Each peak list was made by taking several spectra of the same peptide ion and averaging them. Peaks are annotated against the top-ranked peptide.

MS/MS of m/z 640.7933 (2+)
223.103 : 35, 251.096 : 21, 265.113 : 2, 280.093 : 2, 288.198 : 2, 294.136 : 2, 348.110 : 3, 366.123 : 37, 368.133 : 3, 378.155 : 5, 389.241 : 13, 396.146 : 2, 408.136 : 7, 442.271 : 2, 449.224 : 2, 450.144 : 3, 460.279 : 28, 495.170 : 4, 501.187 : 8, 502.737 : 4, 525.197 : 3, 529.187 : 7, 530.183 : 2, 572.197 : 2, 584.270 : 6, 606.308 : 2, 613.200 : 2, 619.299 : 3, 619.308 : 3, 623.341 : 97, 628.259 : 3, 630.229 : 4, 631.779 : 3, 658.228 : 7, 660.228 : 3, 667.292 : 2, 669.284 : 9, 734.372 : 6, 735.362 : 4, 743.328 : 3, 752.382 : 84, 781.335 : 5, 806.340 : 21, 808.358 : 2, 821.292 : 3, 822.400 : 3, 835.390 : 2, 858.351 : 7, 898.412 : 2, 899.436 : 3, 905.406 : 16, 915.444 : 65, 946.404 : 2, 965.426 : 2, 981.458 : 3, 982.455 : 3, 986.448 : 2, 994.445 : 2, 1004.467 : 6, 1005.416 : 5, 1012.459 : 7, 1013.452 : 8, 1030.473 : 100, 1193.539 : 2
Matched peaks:
y2 +LR: 288.198
y3 +T: 389.241
y4 +A: 460.279
y5 +Y: 623.341
y6 +E: 752.382
y7 +Y: 915.444
y8 +D: 1030.473
y9 +Y: 1193.539
b2 +SY: 251.096
b3 +D: 366.123
b4 +Y: 529.187
b5 +E: 658.228
b6 +Y: 821.292
y4-H2O: 442.271
y5-NH3: 606.308
y6-H2O: 734.372
y6-NH3: 735.362
y7-NH3: 898.412
y7-H2O++: 449.224
y8-H2O: 1012.459
y8-NH3: 1013.452
b3-H2O: 348.110
a2: 223.103
a4: 501.187
a5: 630.229
parent-H2O++: 631.779
internal DYE: 408.136
b4 iso1: 530.183
ID: SYDYEYATLR
Confidence: 99%
Theoretical neutral mass: 1279.5721 Da; Matched intensity: 79%; Backbone bonds with an ion: 8 of 9

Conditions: Taxon: Zea mays. Fragmented using CID.